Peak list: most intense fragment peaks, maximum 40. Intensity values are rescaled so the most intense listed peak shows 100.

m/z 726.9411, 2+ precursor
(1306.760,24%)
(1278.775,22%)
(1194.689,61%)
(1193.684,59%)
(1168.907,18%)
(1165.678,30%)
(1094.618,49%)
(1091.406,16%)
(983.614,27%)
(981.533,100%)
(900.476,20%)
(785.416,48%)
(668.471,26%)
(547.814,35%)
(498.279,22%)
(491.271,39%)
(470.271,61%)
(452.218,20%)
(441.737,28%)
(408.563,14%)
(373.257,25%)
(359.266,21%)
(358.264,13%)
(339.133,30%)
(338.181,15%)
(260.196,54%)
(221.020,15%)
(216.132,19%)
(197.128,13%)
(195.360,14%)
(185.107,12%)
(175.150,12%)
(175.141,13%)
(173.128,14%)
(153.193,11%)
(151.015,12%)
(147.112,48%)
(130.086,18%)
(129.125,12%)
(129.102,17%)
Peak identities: {"y1-H2O": 129.10, "y1-NH3": 130.09, "y1": 147.11, "internal-VP": 197.13, "y2": 260.20, "y3": 359.27, "b8++": 441.74, "b4": 470.27, "b9++": 491.27, "b10++": 547.81, "y6": 668.47, "b7": 785.42, "b9": 981.53, "y9": 983.61, "b10": 1094.62, "b11": 1193.68, "b11 iso1": 1194.69, "a12": 1278.78, "b12": 1306.76}
Sequence: VVRN(+0.98)SEVPVLVIK 99%
Modified residues: deamidation on N4 | Chemical formula: C66H117N17O19 | Calculated mass: 1451.8712 Da | Share of listed intensity explained: 68% | Backbone bonds with an ion: 7 of 12 | Organism: Flavobacterium johnsoniae

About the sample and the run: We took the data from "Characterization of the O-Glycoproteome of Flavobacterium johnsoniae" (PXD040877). The sample comes from Flavobacterium johnsoniae UW101. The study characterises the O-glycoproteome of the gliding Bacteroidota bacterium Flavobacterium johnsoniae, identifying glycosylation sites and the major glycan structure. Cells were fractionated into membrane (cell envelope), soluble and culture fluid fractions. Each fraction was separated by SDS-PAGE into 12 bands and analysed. Sample details: strain: UW101; extract: SDS-PAGE gel bands, trypsin digest. The peptides come from proteins digested with trypsin. MS instrument: Orbitrap Fusion Lumos.